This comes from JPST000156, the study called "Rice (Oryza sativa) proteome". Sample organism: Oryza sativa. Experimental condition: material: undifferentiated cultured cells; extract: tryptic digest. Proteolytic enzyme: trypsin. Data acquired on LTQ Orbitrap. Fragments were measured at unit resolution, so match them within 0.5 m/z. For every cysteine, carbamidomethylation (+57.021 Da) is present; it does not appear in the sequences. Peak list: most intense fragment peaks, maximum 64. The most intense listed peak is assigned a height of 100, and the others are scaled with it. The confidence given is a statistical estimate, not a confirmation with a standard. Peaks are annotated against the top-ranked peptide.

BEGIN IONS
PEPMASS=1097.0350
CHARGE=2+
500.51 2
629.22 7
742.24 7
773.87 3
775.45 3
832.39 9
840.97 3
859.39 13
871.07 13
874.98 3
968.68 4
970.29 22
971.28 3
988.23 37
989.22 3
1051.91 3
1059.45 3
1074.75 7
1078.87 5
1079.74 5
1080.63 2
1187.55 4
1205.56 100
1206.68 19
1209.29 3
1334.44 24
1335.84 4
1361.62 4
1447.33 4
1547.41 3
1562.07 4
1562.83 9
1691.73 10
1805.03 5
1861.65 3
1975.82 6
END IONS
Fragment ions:
775.45 → y7
832.39 → y8 +G
1205.56 → y11 +PFE
1334.44 → y12 +E
1562.83 → y14 +DL
1691.73 → y15 +E
1805.03 → y16 +I
968.68 → y17++ +M
859.39 → b8
988.23 → b9 +E
1361.62 → b12 +PFE
1547.41 → b14 +GE
1975.82 → b18
629.22 → y6-NH3
1187.55 → y11-H2O
970.29 → b9-H2O
971.28 → b9-H2O isotope
989.22 → b9 isotope
1206.68 → y11 isotope
ID: VSAMIEDLEPFEGESLLDAK
Estimated confidence: high
Molecular formula: C96H153N21O35S; Calculated mass: 2192.0559 Da; Mass error: -0.2 ppm; Bond coverage: 10 of 19; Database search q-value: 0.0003; Protein match: Elongation factor 1-gamma 2 (Os02g0220500, Q6YW46); Species: Oryza sativa; Observed mass: 2192.055 Da